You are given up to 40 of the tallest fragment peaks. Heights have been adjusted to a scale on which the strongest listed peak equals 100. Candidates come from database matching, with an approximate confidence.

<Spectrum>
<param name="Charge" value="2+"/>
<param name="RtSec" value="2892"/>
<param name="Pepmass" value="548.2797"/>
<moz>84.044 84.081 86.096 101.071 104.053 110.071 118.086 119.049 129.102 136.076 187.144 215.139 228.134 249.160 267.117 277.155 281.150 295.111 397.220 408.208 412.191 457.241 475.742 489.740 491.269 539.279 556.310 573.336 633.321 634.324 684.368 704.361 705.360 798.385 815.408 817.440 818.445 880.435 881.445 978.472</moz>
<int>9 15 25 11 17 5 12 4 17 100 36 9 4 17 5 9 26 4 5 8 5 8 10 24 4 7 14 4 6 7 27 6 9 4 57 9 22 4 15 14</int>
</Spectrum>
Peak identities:
imm. Y 136.08
b7 815.41
b6 684.37
y2 281.15
b8++ 489.74
imm. M 104.05
imm. K-NH3 84.08
b8 978.47
b5 556.31
y1 118.09
imm. Q 101.07
imm. E-H2O 84.04
b4 457.24
b7++ 408.21
p-H2O++ 539.28
int MY-CO 267.12
y3 412.19
int VQ 228.13
b7-NH3 798.39
int MY 295.11
Best match: KQAEVQMYV (very strong, 99%)
Mods: none; Theoretical neutral mass: 1094.5430 Da; Intensity explained: 62%; Protein's organism: Homo sapiens; Order taken from the database: K1-E4

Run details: The specimen is from Homo sapiens. Sample conditions: run type: fraction series; strain: SK-N-MC expressing HLA-A*02:01; material: cells; health: Ewing sarcoma; treatment: interferon gamma; dose: 100 IU/mL; time: 24 h; extract: HLA class I peptides (bb7.2 immunoprecipitation); fraction: 7. No protease step here; the peptides were measured undigested. Acquisition: HCD on Orbitrap Fusion.